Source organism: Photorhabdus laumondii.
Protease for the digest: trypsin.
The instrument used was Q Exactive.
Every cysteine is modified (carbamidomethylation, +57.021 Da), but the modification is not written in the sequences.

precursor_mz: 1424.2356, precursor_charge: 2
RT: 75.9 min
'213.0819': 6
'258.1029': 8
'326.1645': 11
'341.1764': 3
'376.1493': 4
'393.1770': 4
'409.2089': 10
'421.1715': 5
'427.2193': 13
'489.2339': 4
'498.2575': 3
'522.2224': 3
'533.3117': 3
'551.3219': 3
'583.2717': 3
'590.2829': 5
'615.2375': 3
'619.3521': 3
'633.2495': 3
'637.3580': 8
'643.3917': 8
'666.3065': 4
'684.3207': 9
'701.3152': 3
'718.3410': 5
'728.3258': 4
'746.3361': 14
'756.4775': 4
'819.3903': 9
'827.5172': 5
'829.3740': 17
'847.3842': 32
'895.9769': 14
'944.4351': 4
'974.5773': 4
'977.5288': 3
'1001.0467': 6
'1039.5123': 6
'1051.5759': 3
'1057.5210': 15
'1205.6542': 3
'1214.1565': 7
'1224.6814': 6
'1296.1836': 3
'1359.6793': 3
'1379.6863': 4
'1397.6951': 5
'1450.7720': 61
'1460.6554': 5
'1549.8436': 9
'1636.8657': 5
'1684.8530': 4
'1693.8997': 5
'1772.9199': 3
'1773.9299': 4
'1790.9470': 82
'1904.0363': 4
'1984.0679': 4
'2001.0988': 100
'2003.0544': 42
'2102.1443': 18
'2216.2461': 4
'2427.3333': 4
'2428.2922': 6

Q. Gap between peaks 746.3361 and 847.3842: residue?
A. Delta = 101.0481; match: threonine (T) (residue mass 101.0477).

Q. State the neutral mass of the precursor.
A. With 1.00728 as the proton mass, (m/z − 1.00728) × 2 = 2846.457 Da.

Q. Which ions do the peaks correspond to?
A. y(5) = 643.3917, y(6) +I = 756.4775, y(7) +A = 827.5172, y(8) +F = 974.5773, y(10) +SY = 1224.6814, y(12) +PE = 1450.7720, y(13) +V = 1549.8436, y(14) +S = 1636.8657, y(15) +G = 1693.8997, y(16) +P = 1790.9470, y(16)++ = 895.9769, y(17) +L = 1904.0363, y(18) +P = 2001.0988, y(18)++ = 1001.0467, y(19) +T = 2102.1443, y(19)++ = 1051.5759, y(22) +PDL = 2427.3333, y(22)++ = 1214.1565, b(3) +AGE = 258.1029, b(4) +Y = 421.1715, b(6) +PD = 633.2495, b(7) +L = 746.3361, b(8) +T = 847.3842, b(9) +P = 944.4351, b(10) +L = 1057.5210, b(14) = 1397.6951, y(16)-H2O = 1772.9199, y(16)-NH3 = 1773.9299, y(18)-NH3 = 1984.0679, y(22)-NH3++ = 1205.6542, b(6)-H2O = 615.2375, b(7)-H2O = 728.3258, b(8)-H2O = 829.3740, b(10)-H2O = 1039.5123, b(14)-H2O = 1379.6863, a(4) = 393.1770, a(7) = 718.3410, a(8) = 819.3903, int. YPD = 376.1493, int. PDLT = 427.2193, int. YPDL = 489.2339, int. PLPGSV = 551.3219, int. PDLTPL = 637.3580

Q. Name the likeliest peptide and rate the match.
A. AGEYPDLTPLPGSVPESYFAINQLIR - 99%

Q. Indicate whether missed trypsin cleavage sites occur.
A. Zero.

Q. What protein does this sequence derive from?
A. DUF3396 domain-containing protein (GPY51_14890, A0A6L9JLH3), residues 260 to 285 (not unique: other genes encoding it, 1).